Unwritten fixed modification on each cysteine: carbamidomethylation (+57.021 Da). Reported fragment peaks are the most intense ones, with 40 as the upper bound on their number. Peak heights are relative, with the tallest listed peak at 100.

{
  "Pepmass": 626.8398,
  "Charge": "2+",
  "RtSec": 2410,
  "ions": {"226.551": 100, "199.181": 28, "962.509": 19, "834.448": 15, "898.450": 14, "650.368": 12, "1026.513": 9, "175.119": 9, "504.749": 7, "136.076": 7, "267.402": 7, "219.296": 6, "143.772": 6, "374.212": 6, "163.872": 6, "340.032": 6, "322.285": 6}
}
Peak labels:
  175.119 y_1
  374.212 y_3
  650.368 y_5
  898.450 y_7
  1026.513 y_8
  834.448 y_7-CH4SO
  962.509 y_8-CH4SO
  504.749 y_8-H2O²⁺
  199.181 a_2
  136.076 imm(Y)
Leading candidate: LIQTM[Oxidation]LYAQR
Estimated probability: 99%
Modifications: oxidation on M5
Chemical formula: C55H93N15O16S
Mass error: +0.4 ppm
Cleavages seen: 5 of 9
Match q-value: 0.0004
Observed mass: 1251.665 Da

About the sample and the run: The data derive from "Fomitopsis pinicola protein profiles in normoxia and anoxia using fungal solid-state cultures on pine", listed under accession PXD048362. The analysed material came from Fomitopsis pinicola. Cleavage enzyme: trypsin. For these measurements the instrument was Orbitrap Exploris 480.